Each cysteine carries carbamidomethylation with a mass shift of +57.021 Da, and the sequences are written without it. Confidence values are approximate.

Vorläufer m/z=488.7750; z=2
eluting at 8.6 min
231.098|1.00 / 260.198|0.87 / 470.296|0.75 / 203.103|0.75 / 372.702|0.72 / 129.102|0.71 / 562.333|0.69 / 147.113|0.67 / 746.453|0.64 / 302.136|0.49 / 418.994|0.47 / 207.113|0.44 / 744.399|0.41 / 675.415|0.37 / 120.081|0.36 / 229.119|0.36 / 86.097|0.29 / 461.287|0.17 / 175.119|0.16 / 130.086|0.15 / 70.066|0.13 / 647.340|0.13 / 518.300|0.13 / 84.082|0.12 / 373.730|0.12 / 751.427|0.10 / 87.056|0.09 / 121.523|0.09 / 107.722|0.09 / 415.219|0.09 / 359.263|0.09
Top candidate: TEALTSAKR
Est. probability: 0.99
Competing matches: none close
Formula: C40H73N13O15
Theoretical neutral mass: 975.5349 Da
Precursor error: +0.6 ppm
Bond coverage: 5 of 8
Peaks accounted for:
- y1 +R, 175.119
- y4 +SAK, 461.287
- y5 +T, 562.333
- y6 +L, 675.415
- y7 +A, 746.453
- y7++, 373.730
- b2 +TE, 231.098
- b3 +A, 302.136
- b4 +L, 415.219
- a2, 203.103
- immonium K-NH3, 84.082
- immonium L/I, 86.097

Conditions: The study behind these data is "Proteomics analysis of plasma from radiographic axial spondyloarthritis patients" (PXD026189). The sample was prepared from Homo sapiens. Conditions of this sample: material: depleted plasma; treatment: adalimumab; clinical group: axial spondyloarthritis, non-responder. The sample was digested using trypsin. Instrument for these spectra: Q Exactive HF.